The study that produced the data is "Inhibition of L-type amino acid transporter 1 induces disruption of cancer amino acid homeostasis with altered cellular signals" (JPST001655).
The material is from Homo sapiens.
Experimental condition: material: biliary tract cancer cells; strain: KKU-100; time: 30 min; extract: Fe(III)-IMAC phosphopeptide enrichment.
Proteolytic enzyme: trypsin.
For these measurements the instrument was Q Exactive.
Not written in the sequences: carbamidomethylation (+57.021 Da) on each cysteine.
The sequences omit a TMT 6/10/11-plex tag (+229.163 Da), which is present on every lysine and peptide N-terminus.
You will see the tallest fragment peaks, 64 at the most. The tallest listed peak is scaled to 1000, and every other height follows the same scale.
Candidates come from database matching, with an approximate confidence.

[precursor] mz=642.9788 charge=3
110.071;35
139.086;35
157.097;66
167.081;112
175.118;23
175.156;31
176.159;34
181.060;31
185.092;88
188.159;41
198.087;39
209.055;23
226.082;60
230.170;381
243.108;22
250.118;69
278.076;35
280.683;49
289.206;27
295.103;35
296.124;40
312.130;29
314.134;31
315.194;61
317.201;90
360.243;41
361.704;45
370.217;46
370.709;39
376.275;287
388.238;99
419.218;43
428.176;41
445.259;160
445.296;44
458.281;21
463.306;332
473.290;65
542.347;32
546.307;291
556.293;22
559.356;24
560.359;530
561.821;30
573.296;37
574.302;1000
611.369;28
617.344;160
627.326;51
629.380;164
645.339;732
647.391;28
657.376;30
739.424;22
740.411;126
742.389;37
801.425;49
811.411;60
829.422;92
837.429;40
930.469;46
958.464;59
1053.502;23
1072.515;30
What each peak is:
157.097	internal PS-CO
167.081	internal PS-H2O
185.092	internal PS
230.170	tag ion
243.108	internal NQ
280.683	y3²⁺
289.206	a1
296.124	internal PSE-H2O
314.134	internal PSE
315.194	y4-H3PO4²⁺
317.201	b1
360.243	a2
376.275	y1
388.238	b2
428.176	internal PSEN
445.259	b3
445.296	y2-H2O
463.306	y2
542.347	y3-H2O
546.307	a4
556.293	b4-H2O
560.359	y3
574.302	b4
617.344	a5
627.326	b5-H2O
629.380	y4-H3PO4
645.339	b5
742.389	b6
801.425	a7
811.411	b7-H2O
829.422	b7
930.469	a8
958.464	b8
1072.515	b9
Best candidate: SAGEAPSENQS(ph)PSK
Confidence in the match: secure, 99%
Elemental formula: C71[13C]8H130N19[15N]2O32P | Calculated monoisotopic mass: 1925.9137 Da | Error: +0.4 ppm | Share of listed intensity explained: 82% | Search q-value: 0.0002 | Organism: Homo sapiens | Observed mass: 1925.915 Da